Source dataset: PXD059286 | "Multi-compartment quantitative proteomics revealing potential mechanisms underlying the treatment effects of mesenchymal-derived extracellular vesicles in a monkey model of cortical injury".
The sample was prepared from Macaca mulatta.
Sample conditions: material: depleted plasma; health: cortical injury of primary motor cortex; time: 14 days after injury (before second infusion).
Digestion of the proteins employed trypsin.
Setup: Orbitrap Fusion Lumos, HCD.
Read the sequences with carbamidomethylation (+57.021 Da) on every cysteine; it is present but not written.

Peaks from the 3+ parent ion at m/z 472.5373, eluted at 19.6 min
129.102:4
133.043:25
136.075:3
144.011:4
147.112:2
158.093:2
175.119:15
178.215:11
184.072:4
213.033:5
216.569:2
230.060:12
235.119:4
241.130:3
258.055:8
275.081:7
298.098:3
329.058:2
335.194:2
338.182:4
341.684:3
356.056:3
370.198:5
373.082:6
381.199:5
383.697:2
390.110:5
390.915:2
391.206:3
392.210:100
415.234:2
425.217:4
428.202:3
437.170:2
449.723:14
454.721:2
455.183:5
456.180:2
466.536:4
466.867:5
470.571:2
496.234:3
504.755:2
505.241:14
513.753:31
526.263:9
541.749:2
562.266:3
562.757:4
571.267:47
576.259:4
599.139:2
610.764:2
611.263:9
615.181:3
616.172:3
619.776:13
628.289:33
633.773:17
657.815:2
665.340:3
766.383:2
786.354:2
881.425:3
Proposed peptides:
#1 CNDQDTRTSYR [near certain, 99%]
Formula: C54H86N20O23S; Bond coverage: 10 of 10; Measured neutral mass: 1414.590 Da
Peak identities:
a1	133.043
imm(Y)	136.075
y1-NH3	158.093
y1	175.119
b2-NH3	258.055
b2	275.081
y2	338.182
y5++	341.684
b3-NH3	373.082
y6-NH3++	383.697
b3	390.110
y6++	392.210
y3	425.217
y7++	449.723
parent-H2O+++	466.536
parent-NH3+++	466.867
y8-NH3++	505.241
y8++	513.753
y4	526.263
y9-H2O++	562.266
y9-NH3++	562.757
y9++	571.267
b5-H2O	615.181
b5-NH3	616.172
y10-NH3++	619.776
y10++	628.289
y5-NH3	665.340
y6-NH3	766.383